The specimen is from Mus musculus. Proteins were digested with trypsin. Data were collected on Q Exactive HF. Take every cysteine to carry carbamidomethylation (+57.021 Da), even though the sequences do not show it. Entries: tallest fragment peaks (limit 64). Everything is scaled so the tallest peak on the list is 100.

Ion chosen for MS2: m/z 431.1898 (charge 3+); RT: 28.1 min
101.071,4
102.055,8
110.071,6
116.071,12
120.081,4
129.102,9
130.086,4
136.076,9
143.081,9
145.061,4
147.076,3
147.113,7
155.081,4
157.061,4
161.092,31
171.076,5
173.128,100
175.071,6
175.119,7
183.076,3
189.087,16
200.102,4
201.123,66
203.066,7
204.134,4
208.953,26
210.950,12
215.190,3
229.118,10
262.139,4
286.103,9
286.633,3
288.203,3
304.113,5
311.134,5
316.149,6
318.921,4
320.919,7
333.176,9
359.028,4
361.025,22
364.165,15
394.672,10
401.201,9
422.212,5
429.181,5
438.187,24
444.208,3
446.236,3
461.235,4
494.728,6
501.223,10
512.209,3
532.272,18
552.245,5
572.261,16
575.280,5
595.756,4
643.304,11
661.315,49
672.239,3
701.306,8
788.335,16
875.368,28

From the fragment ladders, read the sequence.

A precursor at m/z 431.1898 with charge 3+ means a neutral mass of 1290.548 Da.

y ladder from the C-terminus, baseline water + proton = 19.018:
y1 147.113: +128.095 = K
y2 204.134: +57.021 = G
y3 364.165: +160.031 = C(+57.02)
y4 501.223: +137.058 = H
y5 572.261: +71.038 = A
y6 701.306: +129.045 = E
y7 788.335: +87.029 = S
y8 875.368: +87.033 = S
Intact peptide (MH+) less the final y ion: 416.19 = an unassigned stretch

For the b series, read from the N-terminus and start from a proton (1.007):
b2 189.087: +188.080 = a gap that fits G + M, or S + T (order open)
b3 304.113: +115.026 = D

The complement of y 875.368 lies 113.08 from b 304.113: L/I

Reading, N- to C-terminus: <188.080>DLSSEAHCGK (unresolved stretches are given as masses). Mass does not tell L from I, so L stands for either.

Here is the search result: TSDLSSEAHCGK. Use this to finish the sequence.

188.080 Da is TS, whose residues add up to 188.080.
Total: 1290.551 Da calculated, 1290.548 Da from the precursor.

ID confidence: 99%
Ion assignments:
- 161.092: a2
- 875.368: y8
- 438.187: y8^2
- 189.087: b2
- 572.261: y5
- 788.335: y7
- 364.165: y3
- 501.223: y4
- 394.672: y7^2
- 129.102: y1-18
- 286.103: b3-18
- 701.306: y6
- 102.055: imm(E)
- 147.113: y1
- 110.071: imm(H)
- 494.728: y9^2
- 316.149: internal SDL
- 552.245: y10^2
- 429.181: y8-18^2
- 171.076: b2-18
- 304.113: b3
- 204.134: y2
- 130.086: y1-17
- 595.756: y11^2
- 286.633: y5^2